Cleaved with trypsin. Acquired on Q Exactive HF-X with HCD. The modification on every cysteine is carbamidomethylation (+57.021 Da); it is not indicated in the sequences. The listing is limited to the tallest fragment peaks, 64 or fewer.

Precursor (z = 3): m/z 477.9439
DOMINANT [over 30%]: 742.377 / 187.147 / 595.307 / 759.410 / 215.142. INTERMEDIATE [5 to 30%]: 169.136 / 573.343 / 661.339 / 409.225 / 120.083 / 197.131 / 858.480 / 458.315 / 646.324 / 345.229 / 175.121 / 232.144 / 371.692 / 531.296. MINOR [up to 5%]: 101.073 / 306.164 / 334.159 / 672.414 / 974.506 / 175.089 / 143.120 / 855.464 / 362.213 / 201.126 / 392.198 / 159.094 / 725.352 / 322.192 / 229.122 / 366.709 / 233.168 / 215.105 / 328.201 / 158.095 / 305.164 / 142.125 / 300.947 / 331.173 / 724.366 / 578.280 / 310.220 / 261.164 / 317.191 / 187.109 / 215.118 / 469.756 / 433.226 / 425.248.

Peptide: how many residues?
It contains 12 residues.

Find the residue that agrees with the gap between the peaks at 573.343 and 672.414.
The difference is 99.071, which corresponds to valine (V), residue mass 99.068.

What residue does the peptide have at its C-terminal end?
Arginine, i.e. R.

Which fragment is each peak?
175.12 (y1 +R), 232.14 (y2 +G), 345.23 (y3 +L), 458.32 (y4 +L), 573.34 (y5 +D), 672.41 (y6 +V), 433.23 (b3 +FRE), 661.34 (b5 +ID), 331.17 (b5^2+), 974.51 (b8 +VVD), 158.10 (y1-NH3), 215.12 (y2-NH3), 328.20 (y3-NH3), 120.08 (immonium F)

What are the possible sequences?
FREIDVVDLLGR
Certainty: almost certain
Likely also present: TLFWSFR (2+, m/z 478.76): 215.14 (b2), 322.19 (y2), 362.21 (b3), 409.23 (y3), 595.31 (y4), 742.38 (y5), 855.46 (y6)